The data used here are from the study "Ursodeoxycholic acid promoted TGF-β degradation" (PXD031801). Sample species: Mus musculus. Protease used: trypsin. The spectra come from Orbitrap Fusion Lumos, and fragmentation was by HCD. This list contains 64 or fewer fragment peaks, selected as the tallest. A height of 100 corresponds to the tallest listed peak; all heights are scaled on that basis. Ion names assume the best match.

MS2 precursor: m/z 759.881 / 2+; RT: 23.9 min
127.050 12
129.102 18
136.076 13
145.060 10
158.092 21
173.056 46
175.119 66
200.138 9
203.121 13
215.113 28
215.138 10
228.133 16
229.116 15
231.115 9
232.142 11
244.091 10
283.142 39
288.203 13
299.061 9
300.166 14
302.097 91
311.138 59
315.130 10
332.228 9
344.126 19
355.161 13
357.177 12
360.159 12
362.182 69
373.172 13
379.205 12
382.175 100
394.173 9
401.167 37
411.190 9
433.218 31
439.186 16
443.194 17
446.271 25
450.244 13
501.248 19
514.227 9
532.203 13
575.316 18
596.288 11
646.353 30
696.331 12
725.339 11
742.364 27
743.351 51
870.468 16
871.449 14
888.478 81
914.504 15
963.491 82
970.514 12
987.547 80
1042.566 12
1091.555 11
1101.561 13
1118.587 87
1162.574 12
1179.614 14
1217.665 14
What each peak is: 332.228 y3 +GKK, 446.271 y4 +N, 575.316 y5 +E, 646.353 y6 +A, 888.478 y8 +EL, 987.547 y9 +V, 1118.587 y10 +M, 1217.665 y11 +V, 173.056 b2 +GD, 302.097 b3 +E, 401.167 b4 +V, 532.203 b5 +M, 129.102 y1-H2O, 870.468 y8-H2O, 871.449 y8-NH3, 970.514 y9-NH3, 1101.561 y10-NH3, 145.060 a2, 373.172 a4, 300.166 internal NGK, 315.130 internal AEN, 360.159 internal EVM
Interpretation: GDEVMVELAENGKK, probability 0.90
Modified residues: none; Share of listed intensity explained: 41%; Cleavages seen: 9 of 13; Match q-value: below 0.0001; Protein match: Myosin-10 (Myh10, Q61879); Position in protein: 55-68; Neutral mass: 1517.747 Da